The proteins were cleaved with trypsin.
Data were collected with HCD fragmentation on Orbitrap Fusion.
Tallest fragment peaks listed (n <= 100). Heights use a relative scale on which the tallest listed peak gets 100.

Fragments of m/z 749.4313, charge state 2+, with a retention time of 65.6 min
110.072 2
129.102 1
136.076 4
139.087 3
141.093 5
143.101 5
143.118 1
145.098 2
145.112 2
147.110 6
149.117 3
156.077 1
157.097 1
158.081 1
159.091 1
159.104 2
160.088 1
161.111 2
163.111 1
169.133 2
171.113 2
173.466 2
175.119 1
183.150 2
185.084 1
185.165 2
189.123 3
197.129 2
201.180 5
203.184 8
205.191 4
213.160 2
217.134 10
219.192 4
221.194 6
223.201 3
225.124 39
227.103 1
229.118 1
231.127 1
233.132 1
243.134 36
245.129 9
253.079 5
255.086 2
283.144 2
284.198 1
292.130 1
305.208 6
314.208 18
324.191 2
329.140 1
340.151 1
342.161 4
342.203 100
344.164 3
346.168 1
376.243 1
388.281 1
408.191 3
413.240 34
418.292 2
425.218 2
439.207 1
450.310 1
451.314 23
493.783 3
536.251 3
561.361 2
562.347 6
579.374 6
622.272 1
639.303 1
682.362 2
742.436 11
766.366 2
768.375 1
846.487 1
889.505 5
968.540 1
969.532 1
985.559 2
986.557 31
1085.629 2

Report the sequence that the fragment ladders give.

The neutral mass of the precursor (m/z 749.4313, 2+) is 1496.848 Da.

With water plus a proton (19.018) as the starting point, the y ladder from the C-terminus reads:
y1 451.314: +432.296 = K(+304.21)
y2 579.374: +128.060 = Q
y3 742.436: +163.062 = Y
y4 889.505: +147.069 = F
y5 986.557: +97.052 = P
y6 1085.629: +99.072 = V
What remains between the final y ion and the whole peptide (MH+)? 412.23 = a stretch of undetermined residues

b ions read from the N-terminal end; the starting point is a proton (1.007):
b2 243.134: +242.127 = a gap that fits E + L/I (order open)
b3 342.203: +99.069 = V
b4 413.240: +71.037 = A

These steps get as far as <gap 242.127>VAVPFYQK(itraq8), leaving the gaps open.

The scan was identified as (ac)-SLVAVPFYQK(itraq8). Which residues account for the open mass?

(ac)-SL accounts for the 242.127 gap (calc. 242.127).
Peptide mass: 1496.855 Da (calculated).

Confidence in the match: 99%
Peak annotations: 136.076 immonium Y | 143.118 int. VA-CO | 169.133 int. VP-CO | 171.113 int. VA | 185.165 int. LV-CO | 197.129 int. VP | 213.160 int. LV | 217.134 int. PF-CO | 225.124 b2-H2O | 243.134 b2 | 245.129 int. PF | 284.198 int. LVA | 292.130 int. YQ | 314.208 a3 | 324.191 b3-H2O | 342.203 b3 | 408.191 int. PFY | 413.240 b4 | 451.314 y1 | 493.783 y5++ | 536.251 int. PFYQ | 561.361 y2-H2O | 562.347 y2-NH3 | 579.374 y2 | 742.436 y3 | 889.505 y4 | 969.532 y5-NH3 | 986.557 y5 | 1085.629 y6